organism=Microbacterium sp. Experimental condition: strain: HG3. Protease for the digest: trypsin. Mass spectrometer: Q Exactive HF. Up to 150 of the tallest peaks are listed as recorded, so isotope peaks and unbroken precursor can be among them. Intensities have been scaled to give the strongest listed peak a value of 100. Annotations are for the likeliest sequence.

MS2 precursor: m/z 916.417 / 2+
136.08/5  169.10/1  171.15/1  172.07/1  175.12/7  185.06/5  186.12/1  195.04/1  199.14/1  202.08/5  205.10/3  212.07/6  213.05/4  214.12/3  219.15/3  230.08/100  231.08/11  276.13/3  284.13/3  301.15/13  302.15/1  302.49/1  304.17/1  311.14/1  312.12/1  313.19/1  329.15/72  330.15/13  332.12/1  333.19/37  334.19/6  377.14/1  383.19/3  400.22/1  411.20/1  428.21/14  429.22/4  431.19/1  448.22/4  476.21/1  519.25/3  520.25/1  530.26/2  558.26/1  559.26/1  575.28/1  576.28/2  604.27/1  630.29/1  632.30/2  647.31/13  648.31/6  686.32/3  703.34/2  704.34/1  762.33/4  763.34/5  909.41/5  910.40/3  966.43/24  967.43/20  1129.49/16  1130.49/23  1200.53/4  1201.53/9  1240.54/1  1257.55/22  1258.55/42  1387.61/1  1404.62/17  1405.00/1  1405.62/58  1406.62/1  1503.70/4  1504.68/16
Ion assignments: {"136.08": "immonium Y", "171.15": "internal VV-CO", "175.12": "y1", "186.12": "internal NV-CO", "199.14": "internal VV", "202.08": "a2", "205.10": "internal FG", "212.07": "b2-H2O", "213.05": "b2-NH3", "214.12": "internal NV", "230.08": "b2", "231.08": "b2 13C", "276.13": "internal FGA", "301.15": "a3", "302.15": "a3 13C", "304.17": "internal VFG", "311.14": "b3-H2O", "312.12": "b3-NH3", "313.19": "internal NVV", "329.15": "b3", "330.15": "b3 13C", "333.19": "y3", "334.19": "y3 13C", "400.22": "a4", "428.21": "b4", "429.22": "b4 13C", "431.19": "y4-NH3", "448.22": "y4", "519.25": "y5", "520.25": "y5 13C", "558.26": "b5-NH3", "575.28": "b5", "630.29": "y6-NH3", "632.30": "b6", "647.31": "y6", "648.31": "y6 13C", "686.32": "b7-NH3", "703.34": "b7", "762.33": "y7", "909.41": "y8", "910.40": "y8 13C", "966.43": "y9", "967.43": "y9 13C", "1129.49": "y10", "1130.49": "y10 13C", "1200.53": "y11", "1257.55": "y12", "1404.62": "y13"}
Suggested sequence: DNVVFGAYGFDQADGTR
Estimated probability: 99%
Modifications: none | Chemical formula: C80H114N22O28 | Share of listed intensity explained: 75% | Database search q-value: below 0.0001